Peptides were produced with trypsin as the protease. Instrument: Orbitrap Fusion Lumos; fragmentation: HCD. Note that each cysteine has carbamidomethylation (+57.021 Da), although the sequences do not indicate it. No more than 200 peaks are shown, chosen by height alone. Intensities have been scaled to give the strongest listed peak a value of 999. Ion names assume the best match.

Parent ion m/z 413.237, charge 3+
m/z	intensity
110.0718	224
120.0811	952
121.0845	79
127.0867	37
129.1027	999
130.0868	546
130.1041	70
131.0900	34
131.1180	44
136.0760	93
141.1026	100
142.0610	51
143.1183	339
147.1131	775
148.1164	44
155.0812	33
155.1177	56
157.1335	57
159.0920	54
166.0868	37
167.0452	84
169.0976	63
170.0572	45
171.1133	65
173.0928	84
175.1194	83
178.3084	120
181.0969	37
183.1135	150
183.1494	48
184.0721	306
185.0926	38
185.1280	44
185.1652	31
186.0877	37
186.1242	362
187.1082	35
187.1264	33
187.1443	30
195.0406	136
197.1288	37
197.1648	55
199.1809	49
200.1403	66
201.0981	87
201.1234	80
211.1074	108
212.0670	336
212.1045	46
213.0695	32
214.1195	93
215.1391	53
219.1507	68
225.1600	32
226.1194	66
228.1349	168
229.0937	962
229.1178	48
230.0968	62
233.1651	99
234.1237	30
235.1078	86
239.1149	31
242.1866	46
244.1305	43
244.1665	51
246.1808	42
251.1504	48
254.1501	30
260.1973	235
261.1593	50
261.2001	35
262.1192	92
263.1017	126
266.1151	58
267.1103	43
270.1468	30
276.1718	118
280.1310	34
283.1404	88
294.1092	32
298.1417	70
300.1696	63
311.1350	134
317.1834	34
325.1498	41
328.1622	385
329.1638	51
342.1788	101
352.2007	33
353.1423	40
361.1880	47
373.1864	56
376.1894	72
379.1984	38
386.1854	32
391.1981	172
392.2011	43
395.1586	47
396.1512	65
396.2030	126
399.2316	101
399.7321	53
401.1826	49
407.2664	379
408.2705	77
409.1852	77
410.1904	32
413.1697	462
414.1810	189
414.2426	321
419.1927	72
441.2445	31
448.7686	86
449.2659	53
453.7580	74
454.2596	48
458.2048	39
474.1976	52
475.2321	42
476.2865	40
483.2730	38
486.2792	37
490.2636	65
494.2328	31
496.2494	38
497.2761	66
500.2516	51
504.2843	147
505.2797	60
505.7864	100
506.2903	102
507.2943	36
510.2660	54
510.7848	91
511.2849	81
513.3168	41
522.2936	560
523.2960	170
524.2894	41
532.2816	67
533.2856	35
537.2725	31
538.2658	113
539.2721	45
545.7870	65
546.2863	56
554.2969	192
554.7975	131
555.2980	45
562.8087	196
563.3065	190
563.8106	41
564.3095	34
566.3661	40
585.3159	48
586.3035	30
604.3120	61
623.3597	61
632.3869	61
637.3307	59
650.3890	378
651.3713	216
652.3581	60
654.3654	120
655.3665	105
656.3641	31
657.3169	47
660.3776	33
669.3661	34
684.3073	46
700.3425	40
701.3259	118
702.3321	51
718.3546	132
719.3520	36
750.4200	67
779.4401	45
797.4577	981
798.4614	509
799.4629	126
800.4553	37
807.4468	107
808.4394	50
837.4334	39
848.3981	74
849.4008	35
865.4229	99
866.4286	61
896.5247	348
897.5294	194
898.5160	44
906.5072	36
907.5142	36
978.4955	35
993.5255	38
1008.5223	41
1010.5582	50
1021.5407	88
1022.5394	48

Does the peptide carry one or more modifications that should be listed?
No reportable modification.

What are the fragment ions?
147.1131	y1
260.1973	y2
407.2664	y3
522.2936	y4
650.3890	y5
797.4577	y6
399.2316	y6(2+)
896.5247	y7
448.7686	y7(2+)
505.7864	y8(2+)
562.8087	y9(2+)
228.1349	b2
342.1788	b3
441.2445	b4
129.1027	y1-H2O
130.0868	y1-NH3
242.1866	y2-H2O
504.2843	y4-H2O
317.1834	y5-NH3(2+)
779.4401	y6-H2O
497.2761	y8-NH3(2+)
554.2969	y9-NH3(2+)
211.1074	b2-NH3
325.1498	b3-NH3
200.1403	a2
186.1242	internal-NV-CO
201.0981	internal-NN-CO
214.1195	internal-NV
229.0937	internal-NN
233.1651	internal-FL-CO
235.1078	internal-DF-CO
244.1305	internal-KD
261.1593	internal-FL
263.1017	internal-DF
276.1718	internal-FK
328.1622	internal-NNV
361.1880	internal-NVF
376.1894	internal-DFL
391.1981	internal-FKD
475.2321	internal-NNVF
490.2636	internal-VFKD
538.2658	internal-FKDF
120.0811	F immonium
121.0845	F immonium 13C
130.1041	y1-H2O 13C
131.0900	y1-NH3 13C
148.1164	y1 13C
187.1264	internal-NV-CO 13C
230.0968	internal-NN 13C
261.2001	y2 13C
329.1638	internal-NNV 13C
392.2011	internal-FKD 13C
399.7321	y6(2+) 13C
408.2705	y3 13C
449.2659	y7(2+) 13C
506.2903	y8(2+) 13C
523.2960	y4 13C
539.2721	internal-FKDF 13C
554.7975	y9-NH3(2+) 13C
555.2980	y9-NH3(2+) 13C2
563.3065	y9(2+) 13C
563.8106	y9(2+) 13C2
564.3095	y9(2+) 13C3
798.4614	y6 13C
799.4629	y6 13C2
897.5294	y7 13C

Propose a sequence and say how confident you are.
INNVFKDFLK [confident, 99%]

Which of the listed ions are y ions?
y1, y2, y3, y4, y5, y6, y7, y8 and y9.

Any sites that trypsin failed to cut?
1, after K6.

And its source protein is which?
Tyrosine-protein kinase JAK1 (JAK1, P23458), residues 240 to 249.

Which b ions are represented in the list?
b2, b3 and b4.